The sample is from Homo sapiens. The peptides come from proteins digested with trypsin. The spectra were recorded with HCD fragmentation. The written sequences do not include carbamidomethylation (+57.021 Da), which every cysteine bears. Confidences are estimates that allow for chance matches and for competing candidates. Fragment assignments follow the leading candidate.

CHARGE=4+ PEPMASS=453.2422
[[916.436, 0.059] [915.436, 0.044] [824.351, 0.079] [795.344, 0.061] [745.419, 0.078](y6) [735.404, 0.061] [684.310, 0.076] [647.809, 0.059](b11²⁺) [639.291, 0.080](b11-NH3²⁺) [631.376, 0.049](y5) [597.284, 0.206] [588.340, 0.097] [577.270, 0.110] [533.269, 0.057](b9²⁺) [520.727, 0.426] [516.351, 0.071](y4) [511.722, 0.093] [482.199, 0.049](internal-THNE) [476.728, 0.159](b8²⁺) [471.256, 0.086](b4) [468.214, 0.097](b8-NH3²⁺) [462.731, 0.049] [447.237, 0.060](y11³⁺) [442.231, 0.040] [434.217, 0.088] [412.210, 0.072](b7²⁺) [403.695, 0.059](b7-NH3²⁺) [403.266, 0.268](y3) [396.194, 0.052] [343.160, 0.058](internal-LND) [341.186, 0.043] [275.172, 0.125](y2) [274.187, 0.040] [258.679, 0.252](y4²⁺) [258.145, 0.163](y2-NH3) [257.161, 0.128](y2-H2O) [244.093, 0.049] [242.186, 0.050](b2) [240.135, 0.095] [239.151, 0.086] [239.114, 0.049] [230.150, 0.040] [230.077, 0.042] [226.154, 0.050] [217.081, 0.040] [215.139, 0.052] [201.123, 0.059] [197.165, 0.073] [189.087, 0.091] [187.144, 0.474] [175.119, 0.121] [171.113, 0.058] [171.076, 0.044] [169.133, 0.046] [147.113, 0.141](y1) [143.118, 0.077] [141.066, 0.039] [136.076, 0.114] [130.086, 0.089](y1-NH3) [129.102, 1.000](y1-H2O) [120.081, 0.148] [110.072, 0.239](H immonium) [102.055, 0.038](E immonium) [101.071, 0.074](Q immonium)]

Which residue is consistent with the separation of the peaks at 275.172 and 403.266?
Gap: 128.094 | Match: lysine (K) | Residue mass: 128.095

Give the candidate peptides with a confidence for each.
  KLNDTHNELNDIKQK 0.99

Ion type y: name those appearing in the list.
y1, y2, y3, y4, y5, y6 and y11.

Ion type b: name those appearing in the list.
b2, b4, b7, b8, b9 and b11.

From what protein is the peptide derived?
Testis-specific gene 10 protein (TSGA10, Q9BZW7), residues 374 to 388.